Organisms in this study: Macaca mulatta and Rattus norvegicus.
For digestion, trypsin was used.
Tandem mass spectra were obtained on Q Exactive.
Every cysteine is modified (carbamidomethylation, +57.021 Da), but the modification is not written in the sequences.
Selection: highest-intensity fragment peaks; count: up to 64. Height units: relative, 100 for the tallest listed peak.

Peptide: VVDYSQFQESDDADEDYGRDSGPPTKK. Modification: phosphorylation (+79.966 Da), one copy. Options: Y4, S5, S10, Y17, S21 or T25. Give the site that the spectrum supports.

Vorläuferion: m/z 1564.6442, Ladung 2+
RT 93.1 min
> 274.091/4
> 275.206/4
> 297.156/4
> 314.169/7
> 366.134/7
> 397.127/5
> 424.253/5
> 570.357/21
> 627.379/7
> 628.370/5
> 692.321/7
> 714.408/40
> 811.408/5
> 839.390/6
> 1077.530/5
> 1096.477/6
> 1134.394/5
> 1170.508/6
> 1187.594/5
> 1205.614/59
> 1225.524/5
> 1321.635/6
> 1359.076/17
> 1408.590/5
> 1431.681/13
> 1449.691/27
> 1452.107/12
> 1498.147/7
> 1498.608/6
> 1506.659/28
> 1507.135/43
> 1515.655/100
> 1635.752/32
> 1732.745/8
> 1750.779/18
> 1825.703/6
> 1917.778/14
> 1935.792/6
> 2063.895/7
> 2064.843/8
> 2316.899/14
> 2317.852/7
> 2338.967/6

Judged by b6 at 692.321 and b7 at 839.390, the fit is to S10 and not to S5. Agreement with b6 at 692.321 and b7 at 839.390 is found for S10 but not for Y4. The ion evidence from y11 at 1205.614, y13 at 1449.691 and y15 at 1635.752 matches a modified S10 and not a modification on Y17. S10 bears the modification, and the peptide is VVDYSQFQES[+79.9663]DDADEDYGRDSGPPTKK.

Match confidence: good, 90%
Fragment annotation:
ion	m/z
y2	275.206
b3	314.169
int(PPTK)	424.253
y5	570.357
y6	627.379
b6	692.321
y7	714.408
b7	839.390
y11	1205.614
y24-98^2	1359.076
y13-18	1431.681
y13	1449.691
p-98^2	1515.655
y15	1635.752
y16	1750.779
b16-98	1825.703
b20-98	2316.899